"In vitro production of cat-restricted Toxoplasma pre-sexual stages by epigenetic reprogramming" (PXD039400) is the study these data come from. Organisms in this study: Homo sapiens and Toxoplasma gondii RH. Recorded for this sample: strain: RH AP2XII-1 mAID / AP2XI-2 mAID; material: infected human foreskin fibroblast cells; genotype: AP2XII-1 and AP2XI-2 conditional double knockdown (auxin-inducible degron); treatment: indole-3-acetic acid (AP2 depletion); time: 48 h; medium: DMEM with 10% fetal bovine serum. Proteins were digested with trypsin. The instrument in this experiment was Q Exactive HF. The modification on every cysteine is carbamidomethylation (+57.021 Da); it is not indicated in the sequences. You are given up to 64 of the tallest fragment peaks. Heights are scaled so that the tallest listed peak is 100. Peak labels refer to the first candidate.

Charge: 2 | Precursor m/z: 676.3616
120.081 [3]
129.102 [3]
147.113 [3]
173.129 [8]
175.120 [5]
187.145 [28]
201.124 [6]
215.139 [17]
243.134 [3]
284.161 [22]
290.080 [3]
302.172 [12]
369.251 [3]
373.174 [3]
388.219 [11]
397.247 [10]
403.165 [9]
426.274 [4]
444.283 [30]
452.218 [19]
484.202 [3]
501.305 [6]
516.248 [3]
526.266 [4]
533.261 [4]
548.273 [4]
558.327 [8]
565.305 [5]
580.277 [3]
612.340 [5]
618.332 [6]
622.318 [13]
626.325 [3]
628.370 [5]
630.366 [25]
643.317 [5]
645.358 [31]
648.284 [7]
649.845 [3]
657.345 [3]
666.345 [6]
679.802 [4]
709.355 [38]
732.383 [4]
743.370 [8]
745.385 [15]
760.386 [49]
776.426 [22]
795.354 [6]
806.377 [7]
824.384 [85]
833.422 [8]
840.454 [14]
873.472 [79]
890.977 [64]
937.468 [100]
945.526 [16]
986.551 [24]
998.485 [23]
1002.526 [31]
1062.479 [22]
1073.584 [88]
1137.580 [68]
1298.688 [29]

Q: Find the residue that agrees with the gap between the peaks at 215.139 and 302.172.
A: A difference of 87.033 is observed; it matches serine (S), residue mass 87.032.

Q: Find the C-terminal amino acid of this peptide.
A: K, that is, lysine.

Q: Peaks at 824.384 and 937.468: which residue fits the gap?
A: A difference of 113.084 is observed; it matches leucine or isoleucine (L/I), residue mass 113.084.

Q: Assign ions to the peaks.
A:
147.11 → y1 +K
452.22 → y4 +GM[+15.9949]T
565.31 → y5 +I
622.32 → y6 +G
709.36 → y7 +S
824.38 → y8 +D
937.47 → y9 +I
1137.58 → y11 +SI
215.14 → b2 +TL
302.17 → b3 +S
129.10 → y1-H2O
388.22 → y4-CH4SO
501.31 → y5-CH4SO
548.27 → y5-NH3
558.33 → y6-CH4SO
645.36 → y7-CH4SO
760.39 → y8-CH4SO
806.38 → y8-H2O
873.47 → y9-CH4SO
986.55 → y10-CH4SO
1073.58 → y11-CH4SO
284.16 → b3-H2O
397.25 → b4-H2O
187.15 → a2
373.17 → internal IDSG

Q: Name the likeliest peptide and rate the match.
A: TLSIIDSGIGM[+15.9949]TK
Confidence in the match: high
Looks chimeric with: MSQGSLDWPTVK (2+), giving y4 444.28, y5 630.37, y6 745.39, y9 1002.53